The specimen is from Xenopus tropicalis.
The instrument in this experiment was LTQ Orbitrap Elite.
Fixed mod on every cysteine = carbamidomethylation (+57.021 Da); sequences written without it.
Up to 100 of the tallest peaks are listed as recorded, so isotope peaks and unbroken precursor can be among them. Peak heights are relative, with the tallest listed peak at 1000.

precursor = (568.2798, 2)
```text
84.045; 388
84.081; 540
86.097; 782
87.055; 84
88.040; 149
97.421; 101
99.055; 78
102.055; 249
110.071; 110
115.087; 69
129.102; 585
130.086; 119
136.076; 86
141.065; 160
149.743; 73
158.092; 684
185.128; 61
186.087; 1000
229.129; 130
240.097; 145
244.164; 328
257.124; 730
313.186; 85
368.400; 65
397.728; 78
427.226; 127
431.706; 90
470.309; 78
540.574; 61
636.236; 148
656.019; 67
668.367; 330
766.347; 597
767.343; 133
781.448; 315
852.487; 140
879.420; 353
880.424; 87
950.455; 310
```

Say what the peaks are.
244.164 is y2, 766.347 is y6, 186.087 is b2, 257.124 is b3, 129.102 is y1-H2O, 130.086 is y1-NH3, 313.186 is y3-H3PO4, 427.226 is y4-H3PO4, 636.236 is y5-NH3, 668.367 is y6-H3PO4, 781.448 is y7-H3PO4, 431.706 is y7-NH3++, 852.487 is y8-H3PO4, 240.097 is b3-NH3, 87.055 is a1, 158.092 is a2, 229.129 is a3, 185.128 is int AI, 84.045 is Q-NH3 immonium, 84.081 is K-NH3 immonium, 86.097 is L/I immonium, 767.343 is y6 M+1

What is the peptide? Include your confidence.
NAAIIQNS(ph)PK (near certain)

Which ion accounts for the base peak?
At m/z 186.087 the ion is b2, which denotes the first 2 residues (NA), charge 1+.

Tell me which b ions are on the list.
b2 and b3.

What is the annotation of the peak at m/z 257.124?
What appears at m/z 257.124 is b3, namely the first 3 residues (NAA), charge 1+.